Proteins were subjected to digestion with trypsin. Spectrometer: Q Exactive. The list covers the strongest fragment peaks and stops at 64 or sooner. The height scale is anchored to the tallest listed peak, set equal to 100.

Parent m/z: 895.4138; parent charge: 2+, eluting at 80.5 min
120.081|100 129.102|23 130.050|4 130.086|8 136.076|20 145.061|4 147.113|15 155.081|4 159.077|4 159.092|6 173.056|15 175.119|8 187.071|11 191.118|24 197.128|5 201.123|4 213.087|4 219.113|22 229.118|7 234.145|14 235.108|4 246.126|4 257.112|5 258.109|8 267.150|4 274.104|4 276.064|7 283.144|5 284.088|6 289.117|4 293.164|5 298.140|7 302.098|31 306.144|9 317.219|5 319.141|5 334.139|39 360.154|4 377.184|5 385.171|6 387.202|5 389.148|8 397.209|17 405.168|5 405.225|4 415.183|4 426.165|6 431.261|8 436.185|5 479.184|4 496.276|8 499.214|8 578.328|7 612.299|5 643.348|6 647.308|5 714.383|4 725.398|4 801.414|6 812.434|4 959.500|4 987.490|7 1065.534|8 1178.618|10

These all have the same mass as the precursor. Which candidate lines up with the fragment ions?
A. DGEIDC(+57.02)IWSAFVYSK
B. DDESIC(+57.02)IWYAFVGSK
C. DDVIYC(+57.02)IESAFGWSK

Selected: A, DGEIDC(+57.02)IWSAFVYSK.

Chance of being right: 0.90
Interpreted peaks: 120.08 is Imm-F, 129.10 is y1-H2O, 130.09 is y1-NH3, 136.08 is Imm-Y, 145.06 is a2, 147.11 is y1, 159.08 is SA internal, 159.09 is Imm-W, 173.06 is b2, 187.07 is GE internal, 191.12 is AF-CO internal, 201.12 is ID-CO internal, 219.11 is AF internal, 229.12 is ID internal, 234.15 is y2, 274.10 is a3, 276.06 is DC(+57.02) internal, 284.09 is b3-H2O, 302.10 is b3, 306.14 is SAF internal, 387.20 is IWS internal, 389.15 is IDC(+57.02) internal, 397.21 is y3, 415.18 is b4, 496.28 is y4, 643.35 is y5, 714.38 is y6, 801.41 is y7, 987.49 is y8